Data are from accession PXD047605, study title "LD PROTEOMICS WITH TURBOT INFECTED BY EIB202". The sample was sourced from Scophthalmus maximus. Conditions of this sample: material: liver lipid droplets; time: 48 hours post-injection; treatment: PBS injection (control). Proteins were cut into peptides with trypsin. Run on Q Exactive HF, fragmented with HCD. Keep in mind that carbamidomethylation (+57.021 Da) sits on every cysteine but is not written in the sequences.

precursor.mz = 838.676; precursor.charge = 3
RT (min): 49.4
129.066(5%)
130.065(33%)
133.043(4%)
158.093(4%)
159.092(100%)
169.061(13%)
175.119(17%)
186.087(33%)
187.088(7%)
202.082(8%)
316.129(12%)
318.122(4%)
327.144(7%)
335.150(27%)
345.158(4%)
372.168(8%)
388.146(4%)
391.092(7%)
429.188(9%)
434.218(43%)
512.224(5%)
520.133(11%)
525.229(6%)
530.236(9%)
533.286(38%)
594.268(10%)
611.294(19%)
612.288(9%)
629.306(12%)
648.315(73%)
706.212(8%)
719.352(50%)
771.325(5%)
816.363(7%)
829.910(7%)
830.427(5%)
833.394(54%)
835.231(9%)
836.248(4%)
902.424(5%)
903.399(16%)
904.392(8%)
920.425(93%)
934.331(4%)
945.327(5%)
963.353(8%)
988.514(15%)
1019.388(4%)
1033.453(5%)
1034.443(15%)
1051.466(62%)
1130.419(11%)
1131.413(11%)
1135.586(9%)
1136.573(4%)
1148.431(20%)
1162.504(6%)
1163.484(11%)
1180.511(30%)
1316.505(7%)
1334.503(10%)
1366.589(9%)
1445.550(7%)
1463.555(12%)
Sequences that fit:
#1 GQWGTVCDDEWEMSNADVVCR [almost certain]
PTMs: only the fixed ones; Formula: C103H152N30O38S3; Calculated mass: 2513.0046 Da; Explained intensity: 85%; Backbone bonds with an ion: 17 of 20; Order not shown by the fragments: G1-Q2, C7-D9
What each peak is: 159.09 is imm W, 920.43 is y8, 648.32 is y5, 1051.47 is y9, 833.39 is y7, 719.35 is y6, 434.22 is y3, 533.29 is y4, 186.09 is b2, 1180.51 is y10, 335.15 is y2, 1148.43 is b10, 611.29 is b6-H2O, 175.12 is y1, 903.40 is y8-NH3, 1034.44 is y9-NH3, 169.06 is b2-NH3, 629.31 is b6, 316.13 is int(EW), 1463.56 is b12, 1131.41 is b10-NH3, 1163.48 is y10-NH3, 520.13 is int(CDDE), 1130.42 is b10-H2O, 1334.50 is b11, 429.19 is b4, 1366.59 is y11, 530.24 is b5, 202.08 is int(SN), 372.17 is b3, 1445.55 is b12-H2O, 391.09 is int(CDD), 816.36 is y7-NH3, 1316.51 is b11-H2O, 327.14 is int(WGT-H2O), 1162.50 is y10-H2O, 512.22 is b5-H2O, 1033.45 is y9-H2O, 771.33 is b7-H2O, 318.12 is y2-NH3, 158.09 is a2, 1019.39 is b9, 133.04 is imm C(cam), 345.16 is int(WGT), 388.15 is int(SNAD)